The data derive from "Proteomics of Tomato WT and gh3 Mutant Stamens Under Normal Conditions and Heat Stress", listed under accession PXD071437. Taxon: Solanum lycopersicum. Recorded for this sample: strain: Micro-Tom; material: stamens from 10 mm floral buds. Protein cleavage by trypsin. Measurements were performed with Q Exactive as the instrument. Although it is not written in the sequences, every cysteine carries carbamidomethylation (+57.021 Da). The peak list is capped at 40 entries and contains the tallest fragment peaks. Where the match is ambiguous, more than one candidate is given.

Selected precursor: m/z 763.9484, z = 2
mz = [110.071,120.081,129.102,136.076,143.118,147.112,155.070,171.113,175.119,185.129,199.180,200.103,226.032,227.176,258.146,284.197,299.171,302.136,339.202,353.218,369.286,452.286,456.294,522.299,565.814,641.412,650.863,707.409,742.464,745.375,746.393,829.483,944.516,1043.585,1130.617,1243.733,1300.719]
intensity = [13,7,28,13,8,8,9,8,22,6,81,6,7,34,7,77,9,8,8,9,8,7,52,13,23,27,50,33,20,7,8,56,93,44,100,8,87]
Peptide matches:
- IIGLSVDSTGKPALR (high)
Chemical formula: C67H119N19O21; Explained intensity: 85%; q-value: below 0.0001; From protein: Glycine cleavage system P protein (LOC101260070, A0A3Q7HQA3); Position in protein: 366-380; Taxon: Solanum lycopersicum; Order not shown by the fragments: G10-K11, P12-L14
Fragment matches: {"y1": 175.12, "y4": 456.29, "y6": 641.41, "y7": 742.46, "y8": 829.48, "y9": 944.52, "y10": 1043.59, "y10 2+": 522.30, "y11": 1130.62, "y11 2+": 565.81, "y13": 1300.72, "y13 2+": 650.86, "y14 2+": 707.41, "b2": 227.18, "b3": 284.20, "a2": 199.18, "internal-IG-CO": 143.12, "internal-IG": 171.11, "internal-AL": 185.13, "internal-GLS": 258.15, "internal-SVD": 302.14}